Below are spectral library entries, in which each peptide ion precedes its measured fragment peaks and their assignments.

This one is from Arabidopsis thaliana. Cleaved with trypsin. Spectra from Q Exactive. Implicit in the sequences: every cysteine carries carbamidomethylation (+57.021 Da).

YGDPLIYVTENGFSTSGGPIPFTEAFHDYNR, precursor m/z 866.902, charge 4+
(452.232 25) (y3)
(472.298 189)
(487.303 17)
(496.279 18)
(502.220 13)
(546.248 51) (b5)
(567.257 20) (y4)
(576.762 16) (y9++)
(586.370 21)
(642.385 74)
(650.287 14) (y10++)
(659.344 115) (b6)
(689.813 17) (y11-H2O++)
(698.821 361) (y11++)
(704.304 38) (y5)
(743.429 78)
(803.894 45) (y13++)
(822.399 70) (b7)
(851.385 60) (y6)
(860.920 57) (y15++)
(873.327 15)
(878.457 26)
(890.344 16)
(896.439 19)
(904.426 88) (y16++)
(921.454 73) (b8)
(924.445 43)
(954.951 64) (y17++)
(980.959 26)
(998.468 64) (y18++)
(1008.992 46)
(1022.521 40) (b9)
(1051.465 48) (y8)
(1103.558 20)
(1123.553 56)
(1124.532 32)
(1152.509 124) (y9)
(1224.544 34)
(1300.582 32)
(1379.620 38) (y11-NH3)
(1396.631 1000) (y11)
Assignment confidence: 0.90

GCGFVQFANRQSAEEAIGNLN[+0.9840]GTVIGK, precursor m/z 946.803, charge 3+
(317.217 181) (y3)
(394.172 179)
(422.150 94) (b4)
(493.226 122) (a5)
(521.212 107) (b5)
(533.182 38)
(541.235 33)
(574.359 297) (y6)
(605.308 30)
(650.365 93)
(657.312 41)
(659.295 33)
(668.313 30)
(689.385 432) (y7)
(701.342 36)
(711.341 62)
(753.385 43)
(757.357 30)
(768.854 45)
(776.854 108) (b14++)
(802.477 172) (y8)
(824.376 50)
(832.384 39)
(841.382 153) (b15++)
(868.397 103)
(876.897 164) (b16++)
(886.407 71)
(896.419 34)
(904.444 60)
(916.514 129) (y9)
(927.441 51)
(929.490 37) (y18++)
(973.535 1000) (y10)
(984.499 40)
(986.507 96) (y19++)
(1022.027 217) (y20++)
(1032.484 188)
(1075.510 55) (b20++)
(1086.609 306) (y11)
(1095.561 219) (y21++)
(1103.516 153)
(1131.569 65)
(1133.536 105)
(1137.540 76) (b10)
(1142.586 81)
(1150.585 292) (y22-H2O++)
(1157.655 270) (y12)
(1159.590 538) (y22++)
(1161.517 140) (b22++)
(1209.118 312) (y23++)
(1232.572 156)
(1260.594 94)
(1265.586 145) (b11)
(1286.669 89)
(1311.160 309) (y25++)
(1345.637 75)
(1415.756 90) (y14)
(1423.651 106) (b13)
(1469.686 82)
(1552.709 113) (b14)
(1602.797 92)
(1629.791 91)
(1752.785 169) (b16)
Assignment confidence: 0.99